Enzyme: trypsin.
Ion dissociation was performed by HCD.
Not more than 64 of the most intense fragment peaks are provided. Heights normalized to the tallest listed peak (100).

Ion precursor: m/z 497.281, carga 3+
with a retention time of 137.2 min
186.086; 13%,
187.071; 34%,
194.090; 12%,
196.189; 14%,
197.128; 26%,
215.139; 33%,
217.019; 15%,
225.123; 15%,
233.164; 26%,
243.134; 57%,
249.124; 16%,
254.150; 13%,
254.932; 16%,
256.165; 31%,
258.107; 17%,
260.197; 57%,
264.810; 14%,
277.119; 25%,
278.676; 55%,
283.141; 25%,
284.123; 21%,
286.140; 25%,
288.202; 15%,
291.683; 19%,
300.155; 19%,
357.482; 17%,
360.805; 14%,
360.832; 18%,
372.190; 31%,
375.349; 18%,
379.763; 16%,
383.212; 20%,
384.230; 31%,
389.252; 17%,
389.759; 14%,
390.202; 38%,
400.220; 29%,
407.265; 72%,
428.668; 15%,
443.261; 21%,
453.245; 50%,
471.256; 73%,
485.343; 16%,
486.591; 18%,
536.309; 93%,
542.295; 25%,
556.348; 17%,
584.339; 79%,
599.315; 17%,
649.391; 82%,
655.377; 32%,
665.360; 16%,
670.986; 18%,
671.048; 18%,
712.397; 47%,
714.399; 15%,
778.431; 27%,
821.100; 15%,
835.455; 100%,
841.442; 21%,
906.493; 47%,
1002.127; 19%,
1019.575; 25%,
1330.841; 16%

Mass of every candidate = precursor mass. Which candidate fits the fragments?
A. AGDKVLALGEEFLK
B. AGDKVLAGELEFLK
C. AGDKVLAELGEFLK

Select B (AGDKVLAGELEFLK). Matched ions (b and y): 12 for A, 14 for B and 11 for C.

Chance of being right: 99%
Peaks accounted for: internal GE (187.071), internal EL-CO (215.139), internal EL-H2O (225.123), internal EL (243.134), internal EF-CO (249.124), internal AGE (258.107), y2 (260.197), internal EF (277.119), internal GEL (300.155), b4 (372.190), y3-H2O (389.252), internal LEF (390.202), internal GDKV (400.220), y3 (407.265), a5 (443.261), b5-H2O (453.245), b5 (471.256), y4 (536.309), a6 (556.348), b6 (584.339), y5 (649.391), b7 (655.377), b8 (712.397), y6 (778.431), y7 (835.455), b9 (841.442), y8 (906.493), y9 (1019.575)